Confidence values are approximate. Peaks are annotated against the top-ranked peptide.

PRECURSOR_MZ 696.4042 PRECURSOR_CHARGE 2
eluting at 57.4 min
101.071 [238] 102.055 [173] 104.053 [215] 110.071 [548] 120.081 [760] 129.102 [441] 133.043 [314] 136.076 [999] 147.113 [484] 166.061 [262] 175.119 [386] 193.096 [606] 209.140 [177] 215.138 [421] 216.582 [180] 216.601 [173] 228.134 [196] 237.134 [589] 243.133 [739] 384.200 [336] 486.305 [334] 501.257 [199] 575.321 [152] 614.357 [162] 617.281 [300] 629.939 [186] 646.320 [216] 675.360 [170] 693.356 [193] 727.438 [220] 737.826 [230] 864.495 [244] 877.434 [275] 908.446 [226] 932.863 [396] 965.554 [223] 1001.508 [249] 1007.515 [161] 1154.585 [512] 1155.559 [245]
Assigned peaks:
101.071 Imm-Q
102.055 Imm-E
110.071 Imm-H
175.119 y1
215.138 a2
243.133 b2
486.305 y4
614.357 y5
727.438 y6
864.495 y7
965.554 y8
Best candidate: LELATHIQPITR - 0.99
Modified residues: none
Formula: C62H106N18O18
Precursor error: +0.4 ppm
Matched intensity: 28%
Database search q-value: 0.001
Measured neutral mass: 1390.794 Da
Order not shown by the fragments: L1-E2, L3-A4, P9-T11

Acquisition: Proteins were proteolysed with trypsin. Instrument: Q Exactive HF-X; fragmentation: HCD.